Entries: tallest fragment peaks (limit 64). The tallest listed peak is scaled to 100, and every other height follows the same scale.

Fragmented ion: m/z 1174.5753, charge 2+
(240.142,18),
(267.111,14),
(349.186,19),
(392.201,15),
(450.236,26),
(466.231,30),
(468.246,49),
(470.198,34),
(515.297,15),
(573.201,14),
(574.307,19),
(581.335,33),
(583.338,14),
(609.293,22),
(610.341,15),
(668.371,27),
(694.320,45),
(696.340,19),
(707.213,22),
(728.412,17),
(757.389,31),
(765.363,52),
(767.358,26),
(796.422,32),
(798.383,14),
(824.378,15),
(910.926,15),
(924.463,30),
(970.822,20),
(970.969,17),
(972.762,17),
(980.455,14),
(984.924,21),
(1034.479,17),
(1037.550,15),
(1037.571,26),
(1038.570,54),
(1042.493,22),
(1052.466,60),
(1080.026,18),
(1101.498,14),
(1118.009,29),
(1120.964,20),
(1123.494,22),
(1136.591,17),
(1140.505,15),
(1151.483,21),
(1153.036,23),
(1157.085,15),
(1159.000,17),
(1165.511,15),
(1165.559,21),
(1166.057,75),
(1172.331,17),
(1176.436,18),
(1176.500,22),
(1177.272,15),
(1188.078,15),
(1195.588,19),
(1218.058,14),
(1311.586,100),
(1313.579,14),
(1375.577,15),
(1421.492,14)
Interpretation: IPAADLSQQISTAGTEASGTGNMK
Confidence in the match: very likely, 90%
Next best: -
PTMs: none
Intensity explained: 40%
Cleavages seen: 11 of 23
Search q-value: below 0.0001
Protein: Glycogen phosphorylase, brain form (PYGB, P11216)
Location: 658-681
Organism: Homo sapiens
Observed mass: 2347.136 Da
Termini: one end was not made by the enzyme
Stretches of unproven order: I1-D5, S11-T12, G14-E16, S18-G21, N22-K24
Peak labels:
392.20 → y3
450.24 → b5-H2O
468.25 → b5
581.34 → b6
668.37 → b7
694.32 → y7
765.36 → y8
796.42 → b8
924.46 → b9
1037.57 → b10
1052.47 → y11
1123.49 → y12
1165.56 → p-H2O 2+
1166.06 → p-NH3 2+
1311.59 → y14

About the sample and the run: The analysed material came from Homo sapiens. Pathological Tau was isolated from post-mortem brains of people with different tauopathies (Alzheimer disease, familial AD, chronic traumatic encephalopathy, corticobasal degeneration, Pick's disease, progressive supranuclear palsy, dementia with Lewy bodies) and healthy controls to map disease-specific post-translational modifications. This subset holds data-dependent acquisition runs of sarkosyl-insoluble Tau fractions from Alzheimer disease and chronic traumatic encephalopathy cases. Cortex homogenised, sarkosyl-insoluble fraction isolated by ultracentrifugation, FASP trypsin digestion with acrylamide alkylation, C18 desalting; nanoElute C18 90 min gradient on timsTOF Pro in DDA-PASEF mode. The sample: material: cerebral cortex; clinical group: Alzheimer disease; extract: sarkosyl-insoluble fraction. Cleavage enzyme: trypsin. The instrument used was timsTOF Pro.